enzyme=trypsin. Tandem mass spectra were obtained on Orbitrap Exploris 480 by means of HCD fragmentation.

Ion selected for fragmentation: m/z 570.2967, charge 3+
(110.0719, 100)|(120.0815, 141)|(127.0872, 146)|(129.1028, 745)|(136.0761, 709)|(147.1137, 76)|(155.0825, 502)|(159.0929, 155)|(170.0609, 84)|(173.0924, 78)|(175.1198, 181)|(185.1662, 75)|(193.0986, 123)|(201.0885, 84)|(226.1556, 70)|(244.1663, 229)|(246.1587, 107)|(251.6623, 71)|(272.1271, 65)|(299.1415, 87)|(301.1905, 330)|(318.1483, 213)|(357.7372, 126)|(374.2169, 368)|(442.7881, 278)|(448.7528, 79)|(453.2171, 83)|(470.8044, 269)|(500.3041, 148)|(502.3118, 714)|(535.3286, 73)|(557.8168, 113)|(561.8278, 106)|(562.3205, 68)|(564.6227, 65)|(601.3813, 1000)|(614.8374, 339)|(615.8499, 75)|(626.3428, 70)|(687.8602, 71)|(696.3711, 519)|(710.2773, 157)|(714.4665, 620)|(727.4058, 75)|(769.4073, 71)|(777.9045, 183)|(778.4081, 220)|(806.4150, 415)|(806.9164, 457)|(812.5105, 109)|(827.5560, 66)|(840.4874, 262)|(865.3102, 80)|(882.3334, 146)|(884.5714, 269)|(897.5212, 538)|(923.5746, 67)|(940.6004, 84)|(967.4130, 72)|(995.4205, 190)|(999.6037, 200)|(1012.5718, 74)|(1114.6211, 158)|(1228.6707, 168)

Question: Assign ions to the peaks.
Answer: 601.38 [y(5)] | 502.31 [y(4)] | 136.08 [imm(Y)] | 714.47 [y(6)] | 696.37 [y(12)++] | 155.08 [b(2)] | 806.92 [y(14)++ iso1] | 806.42 [y(14)++] | 374.22 [y(3)] | 614.84 [y(11)++] | 301.19 [y(5)++] | 442.79 [y(8)++] | 884.57 [y(8)] | 778.41 [y(13)++ iso1] | 318.15 [b(3)] | 999.60 [y(9)] | 995.42 [b(9)] | 777.90 [y(13)++] | 175.12 [y(1)] | 1228.67 [y(11)] | 1114.62 [y(10)] | 710.28 [b(6)] | 500.30 [y(9)++] | 882.33 [b(8)] | 127.09 [a(2)] | 357.74 [y(6)++] | 557.82 [y(10)++] | 246.16 [y(2)] | 865.31 [b(8)-NH3] | 687.86 [y(12)-NH3++] | 251.66 [y(4)++] | 827.56 [y(7)] | 564.62 [p-NH3+++]

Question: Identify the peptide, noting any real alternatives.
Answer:
* PGYYNDDGLIVKQAR (confidence 99%)

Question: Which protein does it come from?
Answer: Extracellular ligand-binding receptor (DEACI_0435, A0A8S0XAH4), residues 239 to 253.

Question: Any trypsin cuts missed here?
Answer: Total missed: 1 (after K12).

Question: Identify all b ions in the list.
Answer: b2, b3, b6, b8 and b9.

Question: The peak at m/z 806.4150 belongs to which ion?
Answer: That peak, m/z 806.4150, is y(14)++: the last 14 residues (GYYNDDGLIVKQAR), charge 2+.